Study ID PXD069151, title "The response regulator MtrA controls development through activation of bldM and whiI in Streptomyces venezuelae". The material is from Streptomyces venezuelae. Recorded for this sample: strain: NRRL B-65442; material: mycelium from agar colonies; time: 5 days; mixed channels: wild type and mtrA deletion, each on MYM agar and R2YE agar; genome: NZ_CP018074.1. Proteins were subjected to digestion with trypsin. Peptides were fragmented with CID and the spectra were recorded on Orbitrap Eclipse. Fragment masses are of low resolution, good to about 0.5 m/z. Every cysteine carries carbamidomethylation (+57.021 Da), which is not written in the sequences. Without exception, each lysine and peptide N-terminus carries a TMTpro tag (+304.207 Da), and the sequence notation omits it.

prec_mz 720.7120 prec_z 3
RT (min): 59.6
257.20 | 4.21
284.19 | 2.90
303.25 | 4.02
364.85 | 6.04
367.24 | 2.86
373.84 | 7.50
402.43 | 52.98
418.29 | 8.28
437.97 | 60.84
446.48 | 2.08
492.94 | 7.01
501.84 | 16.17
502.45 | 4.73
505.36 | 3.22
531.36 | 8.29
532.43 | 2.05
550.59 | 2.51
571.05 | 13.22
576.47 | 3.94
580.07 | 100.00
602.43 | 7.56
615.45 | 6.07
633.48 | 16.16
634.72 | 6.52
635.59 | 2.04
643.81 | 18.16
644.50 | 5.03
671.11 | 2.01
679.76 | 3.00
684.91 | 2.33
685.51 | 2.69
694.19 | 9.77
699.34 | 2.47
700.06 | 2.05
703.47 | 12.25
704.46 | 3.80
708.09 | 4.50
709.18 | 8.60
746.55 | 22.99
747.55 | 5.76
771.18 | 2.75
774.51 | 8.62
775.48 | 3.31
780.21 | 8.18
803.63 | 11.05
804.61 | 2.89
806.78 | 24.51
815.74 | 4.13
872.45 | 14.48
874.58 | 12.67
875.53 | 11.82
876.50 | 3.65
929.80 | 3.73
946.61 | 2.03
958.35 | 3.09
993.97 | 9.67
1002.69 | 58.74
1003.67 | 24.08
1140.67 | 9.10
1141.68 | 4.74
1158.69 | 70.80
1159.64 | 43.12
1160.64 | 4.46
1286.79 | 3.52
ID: AEAGLGAQPDATATALDGAR [high, 99%]
Modified residues: only the fixed ones | Elemental formula: C84[13C]7H151N25[15N]2O33 | Bonds covered: 16 of 19 | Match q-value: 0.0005 | Species: Streptomyces venezuelae
Identified fragments:
y3: 303.25
y4: 418.29
y5: 531.36
y6: 602.43
y7: 703.47
y8: 774.51
y9: 875.53
y10: 946.61
y12: 1158.69
y12++: 580.07
y13: 1286.79
y15++: 708.09
b2: 505.36
b3: 576.47
b4: 633.48
b5: 746.55
b6: 803.63
b6++: 402.43
b7: 874.58
b7++: 437.97
b8: 1002.69
b8++: 501.84
b12++: 694.19
b14++: 780.21
b15++: 815.74
b16++: 872.45
b19++: 993.97
y12-H2O: 1140.67
y12-H2O++: 571.05
b4-H2O: 615.45
b12-H2O++: 684.91
b15-H2O++: 806.78
y13++ or b11++: 643.81
y5 13C: 532.43
y7 13C: 704.46
b5 13C: 747.55
y8 13C: 775.48
b6 13C: 804.61
y9 13C: 876.50
b8 13C: 1003.67
y12 13C: 1159.64